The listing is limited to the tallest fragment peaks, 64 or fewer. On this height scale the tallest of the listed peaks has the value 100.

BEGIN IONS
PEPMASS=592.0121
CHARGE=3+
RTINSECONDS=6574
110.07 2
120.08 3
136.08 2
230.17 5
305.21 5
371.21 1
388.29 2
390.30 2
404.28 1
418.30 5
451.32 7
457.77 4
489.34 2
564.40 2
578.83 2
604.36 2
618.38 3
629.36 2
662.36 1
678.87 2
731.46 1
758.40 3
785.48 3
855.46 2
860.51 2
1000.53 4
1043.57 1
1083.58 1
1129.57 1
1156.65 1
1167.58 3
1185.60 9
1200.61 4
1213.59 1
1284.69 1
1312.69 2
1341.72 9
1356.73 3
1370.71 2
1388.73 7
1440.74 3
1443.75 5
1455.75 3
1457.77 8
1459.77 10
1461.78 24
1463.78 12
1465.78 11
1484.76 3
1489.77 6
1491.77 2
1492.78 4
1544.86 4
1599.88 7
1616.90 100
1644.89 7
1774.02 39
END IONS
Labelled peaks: 305.21: intact tag | 390.30: a1+ | 418.30: b1+ | 451.32: y1+ | 457.77: y5++ | 489.34: b2+ | 578.83: y7++ | 618.38: b3+ | 678.87: y9++ | 731.46: b4+ | 860.51: b5+ | 1043.57: y6+ | 1156.65: y7+ | 1356.73: y9+ | 1774.02: precursor+
Top hit: [+304.2071]-LAELEEALQK[+304.2071] + a sodium ion in place of a proton (+21.982 Da) (site open)
Match probability: 40%

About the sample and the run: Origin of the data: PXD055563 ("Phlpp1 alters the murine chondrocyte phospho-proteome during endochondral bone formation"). The sample was obtained from Mus musculus. Conditions of this sample: material: chondrocytes; extract: total protein (unenriched); fraction: 05. The protease here was trypsin. MS instrument: Orbitrap Fusion Lumos.